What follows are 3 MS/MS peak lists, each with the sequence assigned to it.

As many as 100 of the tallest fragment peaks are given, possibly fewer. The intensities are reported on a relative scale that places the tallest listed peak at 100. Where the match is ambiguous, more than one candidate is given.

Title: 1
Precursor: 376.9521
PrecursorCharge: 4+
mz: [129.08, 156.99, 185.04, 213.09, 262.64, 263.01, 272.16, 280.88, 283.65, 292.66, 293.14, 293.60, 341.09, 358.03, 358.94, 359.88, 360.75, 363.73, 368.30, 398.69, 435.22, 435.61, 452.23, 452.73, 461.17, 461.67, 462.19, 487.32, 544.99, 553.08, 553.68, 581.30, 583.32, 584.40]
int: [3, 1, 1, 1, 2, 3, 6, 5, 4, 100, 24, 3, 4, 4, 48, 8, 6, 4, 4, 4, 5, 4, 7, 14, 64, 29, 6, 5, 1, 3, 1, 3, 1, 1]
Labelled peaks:
- 272.16: y2 +PR
- 292.66: y5 2+ +SPQ
- 368.30: b7 2+
- 461.17: b9 2+ +VS
- 452.73: b9-NH3 2+ or b9-H2O 2+
Suggested sequence: SLGRFSSVSSPQPR, good
Calculated monoisotopic mass: 1503.7794 Da; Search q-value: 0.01; Precursor neutral mass: 1503.779 Da

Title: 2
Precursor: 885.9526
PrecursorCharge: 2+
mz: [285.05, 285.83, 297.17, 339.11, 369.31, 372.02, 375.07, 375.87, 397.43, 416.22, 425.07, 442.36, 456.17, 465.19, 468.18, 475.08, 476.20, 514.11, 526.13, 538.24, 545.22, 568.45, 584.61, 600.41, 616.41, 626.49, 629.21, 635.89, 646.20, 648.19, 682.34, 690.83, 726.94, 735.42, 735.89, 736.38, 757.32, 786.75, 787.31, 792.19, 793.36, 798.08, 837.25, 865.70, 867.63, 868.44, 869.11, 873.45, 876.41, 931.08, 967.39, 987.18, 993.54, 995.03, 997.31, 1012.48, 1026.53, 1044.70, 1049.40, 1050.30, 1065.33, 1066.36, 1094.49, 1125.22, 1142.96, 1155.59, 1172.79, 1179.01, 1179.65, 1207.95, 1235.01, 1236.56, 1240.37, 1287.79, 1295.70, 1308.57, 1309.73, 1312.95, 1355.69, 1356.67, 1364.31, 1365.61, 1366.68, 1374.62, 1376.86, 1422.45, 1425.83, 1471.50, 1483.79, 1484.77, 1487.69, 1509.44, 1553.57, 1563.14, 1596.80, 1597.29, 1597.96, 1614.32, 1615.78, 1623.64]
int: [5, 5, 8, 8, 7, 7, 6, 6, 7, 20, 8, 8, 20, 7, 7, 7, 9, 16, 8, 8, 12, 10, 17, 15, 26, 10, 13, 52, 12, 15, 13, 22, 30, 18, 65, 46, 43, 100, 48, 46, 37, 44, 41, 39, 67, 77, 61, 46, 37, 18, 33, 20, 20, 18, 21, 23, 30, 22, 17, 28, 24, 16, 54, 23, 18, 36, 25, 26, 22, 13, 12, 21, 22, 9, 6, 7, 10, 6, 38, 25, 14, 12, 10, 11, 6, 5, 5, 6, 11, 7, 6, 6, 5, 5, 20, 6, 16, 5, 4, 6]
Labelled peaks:
- 416.22: y3 +QLR
- 545.22: y4 +E
- 616.41: y5 +A
- 873.45: y7 +QE
- 635.89: y10 2+ +QLR
- 757.32: y12 2+ +LE
- 629.21: b5
- 1026.53: b8 +LRQ
- 1155.59: b9 +E
- 1355.69: b11 +AE
- 1483.79: b12 +Q
- 1596.80: b13 +L
- 1356.67: b11 M+1
- 1484.77: b12 M+1
Suggested sequence: [+42.0106]-SELEQLRQEAEQLR, firm
Calculated monoisotopic mass: 1769.8908 Da; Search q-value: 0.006; Precursor neutral mass: 1769.891 Da

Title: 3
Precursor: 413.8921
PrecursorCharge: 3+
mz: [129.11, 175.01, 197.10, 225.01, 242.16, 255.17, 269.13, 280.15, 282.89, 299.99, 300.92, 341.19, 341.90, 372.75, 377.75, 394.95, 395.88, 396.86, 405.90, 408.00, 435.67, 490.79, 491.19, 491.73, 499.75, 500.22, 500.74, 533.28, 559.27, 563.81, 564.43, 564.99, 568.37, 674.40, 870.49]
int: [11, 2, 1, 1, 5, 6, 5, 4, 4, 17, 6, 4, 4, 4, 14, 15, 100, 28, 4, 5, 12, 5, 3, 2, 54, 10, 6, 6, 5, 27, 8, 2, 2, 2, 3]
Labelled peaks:
- 559.27: y4
- 280.15: y4 2+
- 674.40: y5 +D
- 870.49: y7 +PV
- 435.67: y7 2+
- 499.75: y8 2+ +K
- 563.81: y9 2+ +K
- 242.16: b2 +IK
- 341.19: b6 2+
- 533.28: b9 2+ +C[+57.0215]SH
- 490.79: y8-H2O 2+
- 408.00: precursor-H2O 3+
Suggested sequence: IKKPVDC[+57.0215]SHR, good
Calculated monoisotopic mass: 1238.6554 Da; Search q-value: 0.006; Precursor neutral mass: 1238.654 Da

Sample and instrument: The protein sample was treated with trypsin for digestion. Note that the instrument was Orbitrap Fusion. Fragment tolerance: 0.5 m/z.